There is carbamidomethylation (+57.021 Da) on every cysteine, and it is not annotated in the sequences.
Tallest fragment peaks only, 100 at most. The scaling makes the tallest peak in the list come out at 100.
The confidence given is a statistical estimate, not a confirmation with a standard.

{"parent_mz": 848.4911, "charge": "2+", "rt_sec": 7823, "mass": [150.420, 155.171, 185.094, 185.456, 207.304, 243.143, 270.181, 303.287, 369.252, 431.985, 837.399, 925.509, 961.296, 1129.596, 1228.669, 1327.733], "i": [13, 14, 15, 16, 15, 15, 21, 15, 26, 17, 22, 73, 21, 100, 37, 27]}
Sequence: IGVVVVGFPATPLAEAR (prob. 90%)
Elemental formula: C79H130N20O21
Backbone bonds with an ion: 5 of 16
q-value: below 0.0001
Organism: Homo sapiens
Measured neutral mass: 1694.968 Da
Explained peaks: [(1129.596, "y11"), (925.509, "y9"), (1228.669, "y12"), (1327.733, "y13"), (369.252, "b4"), (270.181, "b3")]

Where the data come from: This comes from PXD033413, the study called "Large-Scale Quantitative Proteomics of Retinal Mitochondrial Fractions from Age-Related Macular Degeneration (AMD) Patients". The sample material stems from Homo sapiens. Sample conditions: material: retinal pigment epithelium, organelle-enriched fraction; clinical group: early AMD (Minnesota Grading System stage 2). Cleavage enzyme: trypsin. Which instrument? Orbitrap Fusion Lumos.